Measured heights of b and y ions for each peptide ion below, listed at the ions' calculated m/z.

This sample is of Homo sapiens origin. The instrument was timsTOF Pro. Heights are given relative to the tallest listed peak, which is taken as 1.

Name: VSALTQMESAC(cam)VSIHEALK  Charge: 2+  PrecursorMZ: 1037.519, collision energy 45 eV
258.145 | 0.41 [b(3)+]
260.197 | 1.00 [y(2)+]
331.234 | 0.69 [y(3)+]
371.229 | 0.60 [b(4)+]
460.277 | 0.34 [y(4)+]
472.277 | 0.39 [b(5)+]
597.336 | 0.14 [y(5)+]
600.335 | 0.59 [b(6)+]
731.376 | 0.33 [b(7)+]
797.452 | 0.69 [y(7)+]
860.418 | 0.14 [b(8)+]
896.520 | 0.31 [y(8)+]
1018.487 | 0.64 [b(10)+]
1056.551 | 0.56 [y(9)+]
1127.588 | 0.73 [y(10)+]
1214.620 | 0.49 [y(11)+]
1343.662 | 0.31 [y(12)+]
1474.703 | 0.13 [y(13)+]
1602.761 | 0.76 [y(14)+]
1614.761 | 0.13 [b(15)+]

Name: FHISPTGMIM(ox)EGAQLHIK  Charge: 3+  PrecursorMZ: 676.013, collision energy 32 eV
285.135 | 0.89 [b(2)+]
397.256 | 0.58 [y(3)+]
398.219 | 0.48 [b(3)+]
485.251 | 0.26 [b(4)+]
566.270 | 0.32 [b(10)++]
638.398 | 0.22 [y(5)+]
740.373 | 1.00 [b(7)+]
766.457 | 0.43 [y(7)+]
771.394 | 0.66 [y(14)++]
871.413 | 0.86 [b(8)+]
1042.535 | 0.56 [y(9)+]
1286.660 | 0.10 [y(11)+]

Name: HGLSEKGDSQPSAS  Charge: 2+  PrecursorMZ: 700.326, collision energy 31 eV
308.172 | 0.69 [b(3)+]
361.172 | 0.95 [y(4)+]
395.204 | 0.56 [b(4)+]
489.230 | 0.52 [y(5)+]
524.246 | 0.52 [b(5)+]
576.262 | 0.89 [y(6)+]
652.341 | 0.48 [b(6)+]
911.422 | 0.32 [b(9)+]
1039.480 | 0.32 [b(10)+]
1092.480 | 1.00 [y(11)+]

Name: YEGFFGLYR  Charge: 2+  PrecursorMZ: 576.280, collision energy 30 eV
293.113 | 0.74 [b(2)+]
350.135 | 0.56 [b(3)+]
451.266 | 0.19 [y(3)+]
497.203 | 0.11 [b(4)+]
508.288 | 0.37 [y(4)+]
655.356 | 0.15 [y(5)+]
802.425 | 0.05 [y(6)+]
814.377 | 0.06 [b(7)+]
859.446 | 1.00 [y(7)+]
988.489 | 0.16 [y(8)+]